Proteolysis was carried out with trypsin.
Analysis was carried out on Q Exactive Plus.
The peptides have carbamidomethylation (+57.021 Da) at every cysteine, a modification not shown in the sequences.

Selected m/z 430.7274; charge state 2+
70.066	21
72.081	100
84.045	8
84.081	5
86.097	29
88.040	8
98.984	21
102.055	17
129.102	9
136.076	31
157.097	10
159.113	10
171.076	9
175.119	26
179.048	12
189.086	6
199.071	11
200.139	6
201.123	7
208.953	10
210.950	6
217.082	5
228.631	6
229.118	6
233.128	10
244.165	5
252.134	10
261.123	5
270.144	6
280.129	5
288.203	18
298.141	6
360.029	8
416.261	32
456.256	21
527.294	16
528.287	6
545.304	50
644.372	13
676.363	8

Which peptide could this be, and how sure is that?
ESVEQIR [0.99]

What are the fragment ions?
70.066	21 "n/a"
72.081	100 "imm. V"
84.045	8 "imm. E-H2O"
84.081	5 "n/a"
86.097	29 "imm. L/I"
88.040	8 "n/a"
98.984	21 "n/a"
102.055	17 "a1"
129.102	9 "n/a"
136.076	31 "n/a"
157.097	10 "n/a"
159.113	10 "n/a"
171.076	9 "n/a"
175.119	26 "y1"
179.048	12 "n/a"
189.086	6 "a2"
199.071	11 "b2-H2O"
200.139	6 "n/a"
201.123	7 "VE-CO internal"
208.953	10 "n/a"
210.950	6 "n/a"
217.082	5 "b2"
228.631	6 "n/a"
229.118	6 "VE internal"
233.128	10 "n/a"
244.165	5 "n/a"
252.134	10 "n/a"
261.123	5 "n/a"
270.144	6 "n/a"
280.129	5 "n/a"
288.203	18 "y2"
298.141	6 "b3-H2O"
360.029	8 "n/a"
416.261	32 "y3"
456.256	21 "n/a"
527.294	16 "y4-H2O"
528.287	6 "n/a"
545.304	50 "y4"
644.372	13 "y5"
676.363	8 "n/a"

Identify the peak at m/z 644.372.
The ion observed at m/z 644.372 is y5. It represents the last 5 residues (VEQIR), charge 1+.

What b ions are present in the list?
b2.

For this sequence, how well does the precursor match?
The error is +0.3 ppm relative to the theoretical m/z of 430.7272.